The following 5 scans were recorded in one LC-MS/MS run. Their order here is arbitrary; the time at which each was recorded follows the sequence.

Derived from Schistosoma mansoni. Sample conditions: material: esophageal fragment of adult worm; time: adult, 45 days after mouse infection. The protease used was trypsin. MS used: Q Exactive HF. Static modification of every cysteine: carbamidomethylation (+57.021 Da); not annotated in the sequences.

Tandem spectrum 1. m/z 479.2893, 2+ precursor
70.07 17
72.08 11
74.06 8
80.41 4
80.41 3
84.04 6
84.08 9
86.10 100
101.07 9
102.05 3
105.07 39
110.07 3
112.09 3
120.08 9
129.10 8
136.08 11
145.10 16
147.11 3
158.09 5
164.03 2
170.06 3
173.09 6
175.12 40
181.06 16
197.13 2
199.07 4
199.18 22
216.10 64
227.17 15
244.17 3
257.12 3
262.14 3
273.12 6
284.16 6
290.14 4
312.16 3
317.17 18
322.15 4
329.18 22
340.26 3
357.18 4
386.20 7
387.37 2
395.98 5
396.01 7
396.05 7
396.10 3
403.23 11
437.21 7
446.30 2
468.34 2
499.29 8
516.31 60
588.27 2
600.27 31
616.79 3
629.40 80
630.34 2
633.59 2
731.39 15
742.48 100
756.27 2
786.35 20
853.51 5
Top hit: SQLILLDR, very strong, 99%
Explained peaks:
m/z 84.04: imm(Q-NH3)
m/z 86.10: imm(L/I)
m/z 101.07: imm(Q)
m/z 112.09: imm(R-NH3)
m/z 158.09: y1-NH3
m/z 175.12: y1
m/z 199.07: b2-NH3
m/z 199.18: int. LI-CO
m/z 216.10: b2
m/z 227.17: int. LI
m/z 273.12: y2-NH3
m/z 290.14: y2
m/z 312.16: b3-NH3
m/z 329.18: b3
m/z 340.26: int. LIL
m/z 386.20: y3-NH3
m/z 403.23: y3
m/z 499.29: y4-NH3
m/z 516.31: y4
m/z 629.40: y5
m/z 742.48: y6
m/z 853.51: y7-NH3
tR = 49.8 min

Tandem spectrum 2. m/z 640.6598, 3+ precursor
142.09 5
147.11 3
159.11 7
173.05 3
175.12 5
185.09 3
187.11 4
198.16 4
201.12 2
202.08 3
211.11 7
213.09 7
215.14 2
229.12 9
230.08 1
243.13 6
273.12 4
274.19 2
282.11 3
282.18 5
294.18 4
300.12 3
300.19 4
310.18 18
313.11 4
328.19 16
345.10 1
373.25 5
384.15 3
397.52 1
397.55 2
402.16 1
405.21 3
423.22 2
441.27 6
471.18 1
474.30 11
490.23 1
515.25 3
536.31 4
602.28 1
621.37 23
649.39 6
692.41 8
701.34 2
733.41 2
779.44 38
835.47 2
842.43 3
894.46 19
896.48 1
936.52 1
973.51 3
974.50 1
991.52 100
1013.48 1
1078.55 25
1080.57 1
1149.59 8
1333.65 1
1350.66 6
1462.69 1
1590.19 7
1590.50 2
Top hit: [Acetyl]-VSVIESNASPDSAFTVVR, very strong, 99%
Explained peaks:
m/z 142.09: b1
m/z 159.11: int. SV-CO
m/z 175.12: y1
m/z 185.09: int. SP
m/z 187.11: int. SV
m/z 201.12: a2
m/z 202.08: int. SN
m/z 211.11: b2-H2O
m/z 213.09: int. PD
m/z 215.14: int. IE-CO
m/z 229.12: b2
m/z 243.13: int. IE
m/z 273.12: int. SNA
m/z 274.19: y2
m/z 282.11: int. SPD-H2O
m/z 300.12: int. SPD
m/z 300.19: a3
m/z 310.18: b3-H2O
m/z 328.19: b3
m/z 373.25: y3
m/z 402.16: int. ESNA
m/z 441.27: b4
m/z 474.30: y4
m/z 621.37: y5
m/z 692.41: y6
m/z 779.44: y7
m/z 842.43: b8
m/z 894.46: y8
m/z 973.51: y9-H2O
m/z 974.50: y9-NH3
m/z 991.52: y9
m/z 1078.55: y10
m/z 1149.59: y11
m/z 1350.66: y13
m/z 1462.69: y14-NH3
tR = 76.4 min

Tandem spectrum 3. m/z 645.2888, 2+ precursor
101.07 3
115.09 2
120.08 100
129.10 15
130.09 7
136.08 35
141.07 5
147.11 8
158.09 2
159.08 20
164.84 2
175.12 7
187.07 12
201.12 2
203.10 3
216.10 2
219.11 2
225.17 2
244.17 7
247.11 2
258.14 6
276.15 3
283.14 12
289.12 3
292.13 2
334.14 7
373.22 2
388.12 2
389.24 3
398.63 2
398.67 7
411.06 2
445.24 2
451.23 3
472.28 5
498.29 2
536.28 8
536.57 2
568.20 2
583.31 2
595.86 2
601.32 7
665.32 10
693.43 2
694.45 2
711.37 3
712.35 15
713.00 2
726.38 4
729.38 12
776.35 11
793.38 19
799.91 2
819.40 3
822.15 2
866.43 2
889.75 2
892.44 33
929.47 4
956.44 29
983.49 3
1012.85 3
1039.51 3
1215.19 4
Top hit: DAFYQEM[Oxidation]LEK, very strong, 99%
Explained peaks:
m/z 101.07: imm(Q)
m/z 120.08: imm(F)
m/z 129.10: y1-H2O
m/z 130.09: y1-NH3
m/z 136.08: imm(Y)
m/z 147.11: y1
m/z 159.08: a2
m/z 187.07: b2
m/z 219.11: int. AF
m/z 258.14: y2-H2O
m/z 276.15: y2
m/z 292.13: int. YQ
m/z 334.14: b3
m/z 389.24: y3
m/z 472.28: y4-CH4SO
m/z 536.28: y4
m/z 568.20: int. YQEM[Oxidation]
m/z 601.32: y5-CH4SO
m/z 665.32: y5
m/z 729.38: y6-CH4SO
m/z 776.35: y6-NH3
m/z 793.38: y6
m/z 892.44: y7-CH4SO
m/z 956.44: y7
m/z 1039.51: y8-CH4SO
tR = 44.5 min

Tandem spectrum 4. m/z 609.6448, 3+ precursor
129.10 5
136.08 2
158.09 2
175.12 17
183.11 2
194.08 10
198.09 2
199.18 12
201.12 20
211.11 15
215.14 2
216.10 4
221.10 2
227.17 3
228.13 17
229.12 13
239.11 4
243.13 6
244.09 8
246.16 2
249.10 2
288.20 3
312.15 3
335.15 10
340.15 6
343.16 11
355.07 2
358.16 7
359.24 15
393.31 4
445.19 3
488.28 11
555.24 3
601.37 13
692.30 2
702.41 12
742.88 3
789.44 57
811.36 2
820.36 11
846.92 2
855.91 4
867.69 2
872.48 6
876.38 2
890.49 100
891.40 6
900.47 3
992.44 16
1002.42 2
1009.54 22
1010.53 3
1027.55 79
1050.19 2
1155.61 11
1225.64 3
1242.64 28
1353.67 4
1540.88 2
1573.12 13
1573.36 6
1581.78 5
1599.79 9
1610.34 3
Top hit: VQDLESQHTSTLEALR, very strong, 99%
Explained peaks:
m/z 158.09: y1-NH3
m/z 175.12: y1
m/z 198.09: int. SQ-H2O
m/z 201.12: int. DL-CO
m/z 211.11: b2-NH3
m/z 215.14: int. TL
m/z 216.10: int. SQ
m/z 221.10: int. HT-H2O
m/z 228.13: b2
m/z 229.12: int. DL
m/z 239.11: int. HT
m/z 243.13: int. LE
m/z 244.09: int. QD
m/z 288.20: y2
m/z 340.15: int. DLE-H2O
m/z 343.16: b3
m/z 358.16: int. DLE
m/z 359.24: y3
m/z 445.19: int. DLES
m/z 488.28: y4
m/z 601.37: y5
m/z 702.41: y6
m/z 742.88: y13^2+
m/z 789.44: y7
m/z 855.91: y15-NH3^2+
m/z 872.48: y8-H2O
m/z 890.49: y8
m/z 1009.54: y9-H2O
m/z 1010.53: y9-NH3
m/z 1027.55: y9
m/z 1155.61: y10
m/z 1242.64: y11
m/z 1353.67: y12-H2O
m/z 1581.78: y14-H2O
m/z 1599.79: y14
Another precursor seems to contribute: LITAGAELDCR, charge 2, m/z 609.81; its peaks: b2 227.17, y2 335.15, y5 692.30, y7 820.36, y8 891.40, y9 992.44
tR = 40.5 min

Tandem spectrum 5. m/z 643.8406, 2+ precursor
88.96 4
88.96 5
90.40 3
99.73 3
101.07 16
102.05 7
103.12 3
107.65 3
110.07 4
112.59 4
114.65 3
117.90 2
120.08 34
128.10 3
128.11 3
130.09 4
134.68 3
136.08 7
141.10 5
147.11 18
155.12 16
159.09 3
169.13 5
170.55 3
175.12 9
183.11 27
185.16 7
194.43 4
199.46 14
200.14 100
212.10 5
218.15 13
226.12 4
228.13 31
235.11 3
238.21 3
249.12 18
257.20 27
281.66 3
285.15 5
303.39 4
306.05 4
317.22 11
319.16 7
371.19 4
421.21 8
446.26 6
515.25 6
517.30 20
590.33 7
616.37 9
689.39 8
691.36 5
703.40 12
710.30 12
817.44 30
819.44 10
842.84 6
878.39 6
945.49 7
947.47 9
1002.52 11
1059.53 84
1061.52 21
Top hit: NLGGQNSVAEVAK, very strong, 99%
Explained peaks:
m/z 101.07: imm(Q)
m/z 102.05: imm(E)
m/z 130.09: y1-NH3
m/z 147.11: y1
m/z 200.14: a2
m/z 218.15: y2
m/z 228.13: b2
m/z 285.15: b3
m/z 317.22: y3
m/z 371.19: int. AEVA
m/z 446.26: y4
m/z 517.30: y5
m/z 616.37: y6
m/z 703.40: y7
m/z 817.44: y8
m/z 945.49: y9
m/z 1002.52: y10
m/z 1059.53: y11
tR = 31.7 min